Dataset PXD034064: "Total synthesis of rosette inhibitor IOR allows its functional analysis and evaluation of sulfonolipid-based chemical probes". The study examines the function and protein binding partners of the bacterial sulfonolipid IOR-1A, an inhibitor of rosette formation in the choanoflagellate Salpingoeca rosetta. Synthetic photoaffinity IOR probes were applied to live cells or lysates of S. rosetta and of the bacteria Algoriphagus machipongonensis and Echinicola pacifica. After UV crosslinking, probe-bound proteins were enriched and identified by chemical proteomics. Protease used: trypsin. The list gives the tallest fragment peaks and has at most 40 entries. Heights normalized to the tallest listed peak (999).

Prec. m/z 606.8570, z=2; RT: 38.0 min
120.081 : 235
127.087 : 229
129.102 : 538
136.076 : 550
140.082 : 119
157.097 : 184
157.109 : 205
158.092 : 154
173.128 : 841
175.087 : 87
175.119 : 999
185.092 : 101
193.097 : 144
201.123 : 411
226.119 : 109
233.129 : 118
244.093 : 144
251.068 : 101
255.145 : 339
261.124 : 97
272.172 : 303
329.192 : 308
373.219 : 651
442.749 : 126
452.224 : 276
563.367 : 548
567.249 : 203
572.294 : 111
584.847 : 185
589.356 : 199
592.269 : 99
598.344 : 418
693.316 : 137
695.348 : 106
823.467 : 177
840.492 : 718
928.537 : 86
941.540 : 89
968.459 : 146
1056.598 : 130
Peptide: RQLILTDTPR
Confidence: confident
Mods: none | Molecular formula: C52H93N17O16 | Precursor error: +0.7 ppm | Source protein: non-specific serine/threonine protein kinase (PTSG_03674, F2U695) | Residues: 439-448 | Organism: Salpingoeca rosetta | Stretches of unproven order: L3-D7
Labelled peaks: 175.12 (y1), 840.49 (b7), 373.22 (y3), 598.34 (prec-17^2+), 255.15 (y2-17), 272.17 (y2), 157.11 (y1-18), 823.47 (b7-17), 158.09 (y1-17), 1056.60 (y9), 941.54 (b8), 928.54 (y8)